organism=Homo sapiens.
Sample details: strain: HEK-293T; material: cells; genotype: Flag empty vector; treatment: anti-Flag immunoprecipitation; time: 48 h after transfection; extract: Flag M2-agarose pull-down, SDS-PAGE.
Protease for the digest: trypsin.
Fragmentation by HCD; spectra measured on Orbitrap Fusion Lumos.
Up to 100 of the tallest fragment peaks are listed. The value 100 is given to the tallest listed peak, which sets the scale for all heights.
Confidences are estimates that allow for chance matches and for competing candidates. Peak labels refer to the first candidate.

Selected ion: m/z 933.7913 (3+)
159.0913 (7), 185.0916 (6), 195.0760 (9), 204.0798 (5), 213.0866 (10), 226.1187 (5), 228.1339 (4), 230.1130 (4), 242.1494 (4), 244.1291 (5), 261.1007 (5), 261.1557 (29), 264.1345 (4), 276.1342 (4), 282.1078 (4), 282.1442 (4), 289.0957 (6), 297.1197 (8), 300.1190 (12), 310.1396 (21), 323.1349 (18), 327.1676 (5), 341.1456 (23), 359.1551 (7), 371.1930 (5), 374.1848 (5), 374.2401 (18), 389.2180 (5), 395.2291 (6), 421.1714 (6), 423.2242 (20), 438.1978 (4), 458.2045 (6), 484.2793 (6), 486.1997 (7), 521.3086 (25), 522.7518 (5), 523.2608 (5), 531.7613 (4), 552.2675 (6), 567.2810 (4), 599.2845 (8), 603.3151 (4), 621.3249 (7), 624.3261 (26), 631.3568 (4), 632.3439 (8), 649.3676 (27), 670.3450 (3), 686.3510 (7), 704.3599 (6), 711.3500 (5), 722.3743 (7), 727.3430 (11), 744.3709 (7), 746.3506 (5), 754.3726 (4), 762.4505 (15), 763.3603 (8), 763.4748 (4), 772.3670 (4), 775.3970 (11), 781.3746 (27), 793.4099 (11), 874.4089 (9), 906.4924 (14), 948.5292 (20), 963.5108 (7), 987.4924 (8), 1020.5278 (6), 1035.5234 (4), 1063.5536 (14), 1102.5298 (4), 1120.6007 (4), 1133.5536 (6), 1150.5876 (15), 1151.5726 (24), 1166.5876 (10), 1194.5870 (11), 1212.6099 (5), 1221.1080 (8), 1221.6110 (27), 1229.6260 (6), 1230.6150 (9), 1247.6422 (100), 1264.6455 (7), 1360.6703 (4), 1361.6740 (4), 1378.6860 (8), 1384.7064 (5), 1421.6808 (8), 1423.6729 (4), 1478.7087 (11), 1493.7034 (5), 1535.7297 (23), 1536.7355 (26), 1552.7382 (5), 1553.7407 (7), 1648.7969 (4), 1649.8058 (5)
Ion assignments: 261.1557 y2 +NK, 374.2401 y3 +L, 521.3086 y4 +F, 649.3676 y5 +Q, 762.4505 y6 +I, 948.5292 y7 +W, 1063.5536 y8 +D, 1150.5876 y9 +S, 1247.6422 y10 +P, 624.3261 y10^2, 1421.6808 y11 +C(pam), 711.3500 y11^2, 1478.7087 y12 +G, 1535.7297 y13 +G, 1648.7969 y14 +L, 1221.1080 y22^2, 359.1551 b3 +ETQ, 781.3746 b7, 1151.5726 b11, 1264.6455 b12 +L, 1378.6860 b14 +GG, 1552.7382 b15 +C(pam), 1649.8058 b16 +P, 244.1291 y2-NH3, 632.3439 y5-NH3, 567.2810 y9-NH3^2, 1229.6260 y10-H2O, 1230.6150 y10-NH3, 1212.6099 y22-NH3^2, 213.0866 b2-H2O, 341.1456 b3-H2O, 438.1978 b4-H2O, 763.3603 b7-H2O, 1133.5536 b11-H2O, 1360.6703 b14-H2O, 1361.6740 b14-NH3, 185.0916 internal PS, 226.1187 internal QP, 228.1339 internal LN, 230.1130 internal TQ, 242.1494 internal IQ, 276.1342 internal QF, 282.1078 internal PSD-H2O, 289.0957 internal GGC(pam), 300.1190 internal PSD, 310.1396 internal PPD, 327.1676 internal TQP, 371.1930 internal PTTA, 389.2180 internal IQF, 423.2242 internal PPDL, 484.2793 internal PTTAL, 486.1997 internal PSDW, 599.2845 internal PSDWI, 621.3249 internal PPDLPT, 727.3430 internal PSDWIQ, 159.0913 Imm-W, 1536.7355 y13 13C, 1553.7407 b15 13C
Top hit: ETQPPDLPTTALGGC(pam)PSDWIQFLNK
Conf.: very likely
Mods: propionamide on C15
Matched intensity: 71%
Bond coverage: 15 of 24
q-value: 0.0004
Protein match: C-type mannose receptor 2 (MRC2, Q9UBG0)
Measured neutral mass: 2798.352 Da
Stretches of unproven order: E1-Q3, P4-L7, P8-A11, N24-K25